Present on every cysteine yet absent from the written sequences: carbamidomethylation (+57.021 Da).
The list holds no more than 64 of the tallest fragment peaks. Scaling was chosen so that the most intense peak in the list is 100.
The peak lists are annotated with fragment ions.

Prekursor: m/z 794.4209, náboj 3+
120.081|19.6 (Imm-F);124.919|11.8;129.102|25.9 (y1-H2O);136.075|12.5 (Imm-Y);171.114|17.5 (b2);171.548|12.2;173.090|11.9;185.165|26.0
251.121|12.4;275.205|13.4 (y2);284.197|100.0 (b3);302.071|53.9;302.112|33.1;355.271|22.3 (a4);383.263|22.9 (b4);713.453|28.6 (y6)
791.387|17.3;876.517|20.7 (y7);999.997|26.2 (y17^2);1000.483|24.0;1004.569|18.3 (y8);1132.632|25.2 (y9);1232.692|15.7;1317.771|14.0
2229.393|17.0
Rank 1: LGIVFMDTDSAVQQYPELVKK
Conf.: 0.90
Runners-up: nothing close
Mods: none; Formula: C108H173N25O33S; Precursor error: +2.5 ppm; Protein match: Fe-S cluster assembly protein SufB (BSQ49_06965, A0A3Q8C9R6); Residues: 141-161; Organism: Liquorilactobacillus hordei

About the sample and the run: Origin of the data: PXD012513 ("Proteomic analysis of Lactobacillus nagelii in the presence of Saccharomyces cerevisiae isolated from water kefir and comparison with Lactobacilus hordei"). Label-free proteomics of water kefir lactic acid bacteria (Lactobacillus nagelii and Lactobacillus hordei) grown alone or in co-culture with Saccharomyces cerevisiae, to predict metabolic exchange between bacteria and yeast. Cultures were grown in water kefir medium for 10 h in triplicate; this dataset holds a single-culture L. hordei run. Sample conditions: organism: Liquorilactobacillus hordei; strain: TMW 1.1822; material: whole culture cells; treatment: none (single culture); time: 10 hour; medium: water kefir medium. Digestion protease: trypsin. Instrument used: Q Exactive HF. Fragmentation used: HCD.